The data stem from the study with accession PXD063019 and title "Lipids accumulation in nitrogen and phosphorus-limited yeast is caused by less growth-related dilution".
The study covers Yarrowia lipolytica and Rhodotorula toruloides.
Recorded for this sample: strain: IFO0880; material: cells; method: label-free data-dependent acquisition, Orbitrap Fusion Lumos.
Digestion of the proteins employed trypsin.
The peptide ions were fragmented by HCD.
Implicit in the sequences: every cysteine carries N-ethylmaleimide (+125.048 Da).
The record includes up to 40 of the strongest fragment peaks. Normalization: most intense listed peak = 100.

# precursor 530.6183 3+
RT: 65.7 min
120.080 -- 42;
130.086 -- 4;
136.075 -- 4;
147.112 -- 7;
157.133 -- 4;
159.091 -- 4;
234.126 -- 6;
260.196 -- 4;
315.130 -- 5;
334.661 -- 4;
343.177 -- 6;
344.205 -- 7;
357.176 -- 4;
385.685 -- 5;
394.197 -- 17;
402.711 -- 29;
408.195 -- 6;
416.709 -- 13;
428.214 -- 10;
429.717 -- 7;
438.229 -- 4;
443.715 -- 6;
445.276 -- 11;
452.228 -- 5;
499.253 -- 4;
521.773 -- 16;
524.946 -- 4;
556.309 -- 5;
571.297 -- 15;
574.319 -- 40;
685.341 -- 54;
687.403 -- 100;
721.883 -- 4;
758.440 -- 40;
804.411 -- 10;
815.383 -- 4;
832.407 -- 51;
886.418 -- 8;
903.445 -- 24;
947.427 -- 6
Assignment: WRVENFALENAIK, 0.99
Modifications: none; Calculated monoisotopic mass: 1588.8362 Da; Mass error: -2.0 ppm; Matched intensity: 82%; Bond coverage: 8 of 12; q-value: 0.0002; Residues whose order the peaks leave open: W1-E4, N10-A11
Fragment matches:
120.080 Imm-F
130.086 y1-17
147.112 y1
159.091 Imm-W
260.196 y2
315.130 int(ENA)
334.661 b5-17^2
343.177 b5^2
344.205 y6^2
357.176 int(LEN)
408.195 b6-17^2
416.709 b6^2
428.214 int(ALEN)
443.715 b7-17^2
445.276 y4
452.228 b7^2
524.946 precursor-17^3
556.309 y5-18
571.297 b4
574.319 y5
685.341 b5
687.403 y6
758.440 y7
804.411 a6
815.383 b6-17
832.407 b6
886.418 b7-17
903.445 b7